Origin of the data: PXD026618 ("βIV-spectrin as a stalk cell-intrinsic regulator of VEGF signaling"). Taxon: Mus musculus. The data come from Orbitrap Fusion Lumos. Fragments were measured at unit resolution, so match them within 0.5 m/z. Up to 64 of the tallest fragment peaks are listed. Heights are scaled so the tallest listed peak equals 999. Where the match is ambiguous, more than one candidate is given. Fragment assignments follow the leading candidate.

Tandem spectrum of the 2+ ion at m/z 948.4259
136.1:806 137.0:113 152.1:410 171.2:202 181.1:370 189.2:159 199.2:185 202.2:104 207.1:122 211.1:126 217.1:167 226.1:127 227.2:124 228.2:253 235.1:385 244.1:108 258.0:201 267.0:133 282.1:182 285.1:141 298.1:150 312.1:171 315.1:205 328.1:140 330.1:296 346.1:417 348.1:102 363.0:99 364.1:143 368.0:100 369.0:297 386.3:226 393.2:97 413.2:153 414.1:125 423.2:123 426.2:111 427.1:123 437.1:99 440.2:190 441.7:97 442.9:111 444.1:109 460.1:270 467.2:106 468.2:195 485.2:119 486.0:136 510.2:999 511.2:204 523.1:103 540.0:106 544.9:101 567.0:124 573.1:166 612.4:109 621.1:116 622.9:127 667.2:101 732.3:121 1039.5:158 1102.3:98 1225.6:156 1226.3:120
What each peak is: y3 +HEK = 413.2, y4 +P = 510.2, y9 = 1039.5, y11 +SV = 1225.6, b2 +S[Phospho]F = 315.1, y2-H2O = 258.0, b2-H3PO4 = 217.1, b3-H3PO4 = 346.1, b3-H2O = 426.2, b4-H3PO4 = 460.1, b4-H2O = 540.0, b5-H3PO4 = 573.1, y4 M+1 = 511.2
Suggested sequence: S[Phospho]FENISVDSVDLPHEK - 98%
Chemical formula: C79H123N20O32P
Precursor error: +1.2 ppm
Share of listed intensity explained: 28%
From protein: Rho GTPase-activating protein 29 (Arhgap29, Q8CGF1)
Protein's organism: Mus musculus
Residues the ladder does not order: S1-F2, E3-I5, S6-V7, D8-L12, H14-K16